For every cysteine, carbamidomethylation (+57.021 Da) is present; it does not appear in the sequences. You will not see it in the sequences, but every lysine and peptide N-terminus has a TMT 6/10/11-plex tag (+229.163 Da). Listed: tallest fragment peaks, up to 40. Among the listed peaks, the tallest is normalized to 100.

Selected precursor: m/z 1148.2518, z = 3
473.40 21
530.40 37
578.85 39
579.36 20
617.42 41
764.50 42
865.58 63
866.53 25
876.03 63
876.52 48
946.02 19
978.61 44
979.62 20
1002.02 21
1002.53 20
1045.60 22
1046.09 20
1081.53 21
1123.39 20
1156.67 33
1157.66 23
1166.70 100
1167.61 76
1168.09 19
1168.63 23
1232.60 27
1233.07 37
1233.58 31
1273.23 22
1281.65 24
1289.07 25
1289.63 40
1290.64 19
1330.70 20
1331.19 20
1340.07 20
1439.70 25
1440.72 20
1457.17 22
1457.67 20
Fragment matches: 473.40: y2, 530.40: y3, 617.42: y4, 764.50: y5, 865.58: y6, 978.61: y7, 1166.70: y9, 1281.65: y10, 1439.70: y12, 579.36: b8^2, 946.02: b15^2, 1002.53: b16^2, 1046.09: b17^2, 1081.53: b18^2, 1233.07: b21^2, 1289.63: b22^2, 1340.07: b23^2, 1457.17: b25^2, 1331.19: b23-H2O^2, 866.53: y6 isotope, 979.62: y7 isotope, 1440.72: y12 isotope
Sequence: YRLPSN(-17.03)VDQSALSCSLSADGMLTFSGPK
Confidence in the match: very low
Also possible: nothing close
Precursor neutral mass: 3441.734 Da

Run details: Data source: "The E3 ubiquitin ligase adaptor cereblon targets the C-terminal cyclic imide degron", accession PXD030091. The study covers Homo sapiens and Bos taurus. The sample: material: eye lens; extract: tryptic peptides, high-pH reversed-phase fraction; fraction: 4. Digestion enzyme: trypsin. The instrument in this experiment was Orbitrap Fusion Lumos; ions were fragmented by CID. Fragment masses are of low resolution, good to about 0.5 m/z.